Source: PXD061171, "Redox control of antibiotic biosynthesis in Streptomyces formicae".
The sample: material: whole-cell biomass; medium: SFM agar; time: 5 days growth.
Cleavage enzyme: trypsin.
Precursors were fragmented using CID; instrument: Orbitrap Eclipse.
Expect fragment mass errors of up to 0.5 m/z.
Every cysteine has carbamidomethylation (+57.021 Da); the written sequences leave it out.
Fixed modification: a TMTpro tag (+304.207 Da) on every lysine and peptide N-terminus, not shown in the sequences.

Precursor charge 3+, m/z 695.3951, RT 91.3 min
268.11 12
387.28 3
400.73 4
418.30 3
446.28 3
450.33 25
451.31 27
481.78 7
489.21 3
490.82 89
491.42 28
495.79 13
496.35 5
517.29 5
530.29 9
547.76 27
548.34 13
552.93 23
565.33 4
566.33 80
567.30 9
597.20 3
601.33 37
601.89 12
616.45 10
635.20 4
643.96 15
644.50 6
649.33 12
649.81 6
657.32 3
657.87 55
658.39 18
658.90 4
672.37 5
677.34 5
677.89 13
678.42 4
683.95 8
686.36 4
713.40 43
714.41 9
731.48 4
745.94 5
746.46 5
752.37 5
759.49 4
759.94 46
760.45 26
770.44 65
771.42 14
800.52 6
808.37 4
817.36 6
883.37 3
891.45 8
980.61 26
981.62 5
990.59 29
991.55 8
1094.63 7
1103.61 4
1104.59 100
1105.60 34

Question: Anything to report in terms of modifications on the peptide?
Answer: No.

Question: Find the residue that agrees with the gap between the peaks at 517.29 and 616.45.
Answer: Between the peaks lies a gap of 99.16, matching valine (V), for which the residue mass is 99.07.

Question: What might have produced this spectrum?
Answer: LVVDCVNPLGFDK
Confidence in the match: near certain

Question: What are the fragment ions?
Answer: y1 = 451.31 | y2 = 566.33 | y3 = 713.40 | y4 = 770.44 | y5 = 883.37 | y6 = 980.61 | y6²⁺ = 490.82 | y7 = 1094.63 | y7²⁺ = 547.76 | b1 = 418.30 | b2 = 517.29 | b3 = 616.45 | b4 = 731.48 | b5 = 891.45 | b6 = 990.59 | b6²⁺ = 495.79 | b7 = 1104.59 | b7²⁺ = 552.93 | b8²⁺ = 601.33 | b9²⁺ = 657.87 | b10²⁺ = 686.36 | b11²⁺ = 759.94 | b12²⁺ = 817.36 | y4-H2O = 752.37 | y6-H2O²⁺ = 481.78 | b12-H2O²⁺ = 808.37 | b9-H2O²⁺ or b9-NH3²⁺ = 649.33 | y2 isotope = 567.30 | y3 isotope = 714.41 | y4 isotope = 771.42 | y6 isotope = 981.62 | b6 isotope = 991.55 | b7 isotope = 1105.60

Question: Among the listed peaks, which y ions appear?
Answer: y1, y2, y3, y4, y5, y6 and y7.

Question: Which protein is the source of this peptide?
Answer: NADPH-dependent F420 reductase (npdG, A0ABY3WT68), residues 118 to 130; the same sequence is also encoded elsewhere (other genes: 1).

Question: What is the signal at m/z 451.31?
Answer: The ion observed at m/z 451.31 is y1. It represents the last residue (K), charge 1+.

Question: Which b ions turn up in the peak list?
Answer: b1, b2, b3, b4, b5, b6, b7, b8, b9, b10, b11 and b12.